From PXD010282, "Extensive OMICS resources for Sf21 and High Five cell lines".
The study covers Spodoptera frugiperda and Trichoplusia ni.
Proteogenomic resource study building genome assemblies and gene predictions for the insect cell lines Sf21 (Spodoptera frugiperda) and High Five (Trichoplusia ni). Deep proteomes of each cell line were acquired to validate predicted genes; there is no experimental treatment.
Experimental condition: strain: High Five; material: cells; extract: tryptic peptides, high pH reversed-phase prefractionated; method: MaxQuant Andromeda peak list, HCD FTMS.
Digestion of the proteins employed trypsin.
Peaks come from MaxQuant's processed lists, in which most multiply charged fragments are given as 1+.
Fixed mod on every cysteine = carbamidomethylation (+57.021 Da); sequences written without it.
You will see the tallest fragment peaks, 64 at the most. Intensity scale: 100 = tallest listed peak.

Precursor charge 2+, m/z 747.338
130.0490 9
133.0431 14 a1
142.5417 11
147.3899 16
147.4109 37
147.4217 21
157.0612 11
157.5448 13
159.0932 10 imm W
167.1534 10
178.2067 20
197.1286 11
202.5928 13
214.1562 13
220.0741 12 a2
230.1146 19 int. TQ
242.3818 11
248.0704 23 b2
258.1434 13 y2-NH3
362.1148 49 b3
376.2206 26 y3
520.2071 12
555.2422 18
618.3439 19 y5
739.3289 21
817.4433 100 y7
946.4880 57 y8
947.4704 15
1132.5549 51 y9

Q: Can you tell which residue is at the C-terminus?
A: Lysine, symbol K.

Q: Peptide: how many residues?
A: It has 12 residues.

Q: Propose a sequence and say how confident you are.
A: CSNWEAQELTQK
Assignment confidence: high, 99%

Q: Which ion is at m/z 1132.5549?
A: Ion: y9. m/z: 1132.5549. Corresponds to the last 9 residues (WEAQELTQK), charge 1+.